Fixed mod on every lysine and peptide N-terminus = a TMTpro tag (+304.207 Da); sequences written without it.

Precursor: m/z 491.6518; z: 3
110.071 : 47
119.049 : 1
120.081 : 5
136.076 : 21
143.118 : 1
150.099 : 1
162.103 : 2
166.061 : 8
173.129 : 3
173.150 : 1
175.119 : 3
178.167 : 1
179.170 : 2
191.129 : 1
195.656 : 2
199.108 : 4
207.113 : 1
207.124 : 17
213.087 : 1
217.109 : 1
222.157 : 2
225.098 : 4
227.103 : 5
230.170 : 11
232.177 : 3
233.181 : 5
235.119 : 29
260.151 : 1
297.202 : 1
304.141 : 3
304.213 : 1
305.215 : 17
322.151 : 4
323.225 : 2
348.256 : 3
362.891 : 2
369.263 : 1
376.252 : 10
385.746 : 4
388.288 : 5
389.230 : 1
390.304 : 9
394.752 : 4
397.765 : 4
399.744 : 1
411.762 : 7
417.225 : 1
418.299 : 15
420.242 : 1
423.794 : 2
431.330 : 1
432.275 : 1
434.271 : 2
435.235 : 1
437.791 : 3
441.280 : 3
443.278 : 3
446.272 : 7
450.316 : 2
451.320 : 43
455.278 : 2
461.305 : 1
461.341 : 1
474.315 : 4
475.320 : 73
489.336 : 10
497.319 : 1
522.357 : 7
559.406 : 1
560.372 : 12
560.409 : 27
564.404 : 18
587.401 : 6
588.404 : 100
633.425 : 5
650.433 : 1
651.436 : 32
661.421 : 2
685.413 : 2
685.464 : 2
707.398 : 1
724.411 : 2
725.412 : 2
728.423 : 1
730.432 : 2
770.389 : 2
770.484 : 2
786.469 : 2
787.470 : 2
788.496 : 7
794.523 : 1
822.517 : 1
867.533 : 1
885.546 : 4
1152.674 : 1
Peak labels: 110.071 [H immonium], 207.124 [int(PH-CO)], 225.098 [int(HS)], 235.119 [int(PH)], 304.141 [int(PHS-H2O)], 305.215 [intact tag], 322.151 [int(PHS)], 385.746 [y4-H2O++], 390.304 [a1], 394.752 [y4++], 411.762 [b5++], 418.299 [b1], 434.271 [y5-H2O++], 435.235 [int(LPHS)], 443.278 [y5++], 446.272 [b6-H2O++], 451.320 [y1], 455.278 [b6++], 475.320 [b2], 560.409 [a3], 564.404 [y2], 588.404 [b3], 633.425 [y3-H2O], 651.436 [y3], 685.464 [b4], 770.484 [y4-H2O], 788.496 [y4], 794.523 [a5], 822.517 [b5], 867.533 [y5-H2O], 885.546 [y5]
Top candidate: IGLPHSIK (confidence 99%)
PTMs: only the fixed ones | Formula: C56[13C]14H119N13[15N]4O16 | Share of listed intensity explained: 71% | Cleavages seen: 7 of 7 | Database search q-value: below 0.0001 | Protein: RNA-binding protein 39 (RBM39, Q14498) | Measured neutral mass: 1471.934 Da | Order taken from the database: none

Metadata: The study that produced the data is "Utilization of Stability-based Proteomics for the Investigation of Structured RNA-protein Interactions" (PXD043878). The sample is from Homo sapiens. Experimental condition: strain: LNCaP; material: nuclear lysate. Digest: trypsin. The spectra come from Orbitrap Exploris 480, and fragmentation was by HCD.